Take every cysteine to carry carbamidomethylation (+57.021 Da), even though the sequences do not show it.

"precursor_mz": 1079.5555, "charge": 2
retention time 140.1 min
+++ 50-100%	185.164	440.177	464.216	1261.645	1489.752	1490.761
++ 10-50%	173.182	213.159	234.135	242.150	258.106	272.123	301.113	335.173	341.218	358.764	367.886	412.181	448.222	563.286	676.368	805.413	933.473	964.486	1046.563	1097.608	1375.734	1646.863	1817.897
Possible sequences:
1) VIQGDGVDINTLQEIVEGMK: near certain
Mods: none
Monoisotopic mass: 2157.0987 Da
Error: -1.1 ppm
Intensity explained: 77%
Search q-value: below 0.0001
Protein's organism: Homo sapiens
Residues the ladder does not order: V1-I2, G4-V7, D8-I9, N10-T11, G18-K20
Ion assignments: 185.164: a2, 213.159: b2, 242.150: internal-IQ, 258.106: internal-QE, 272.123: internal-DGV, 301.113: internal-QGD, 335.173: y3, 341.218: b3, 464.216: y4, 563.286: y5, 676.368: y6, 805.413: y7, 933.473: y8, 964.486: y18-H2O^2+, 1046.563: y9, 1261.645: y11, 1489.752: y13, 1490.761: y13 isotope, 1817.897: y17

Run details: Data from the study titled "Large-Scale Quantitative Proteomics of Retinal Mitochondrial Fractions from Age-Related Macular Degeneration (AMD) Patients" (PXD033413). The sample is from Homo sapiens. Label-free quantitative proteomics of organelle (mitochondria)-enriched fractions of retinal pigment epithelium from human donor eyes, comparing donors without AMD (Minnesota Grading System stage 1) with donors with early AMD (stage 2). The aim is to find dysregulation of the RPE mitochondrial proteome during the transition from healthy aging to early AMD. The sample: material: retinal pigment epithelium, organelle-enriched fraction; clinical group: early AMD (Minnesota Grading System stage 2). Digestion enzyme: trypsin. Data acquired on Orbitrap Fusion Lumos.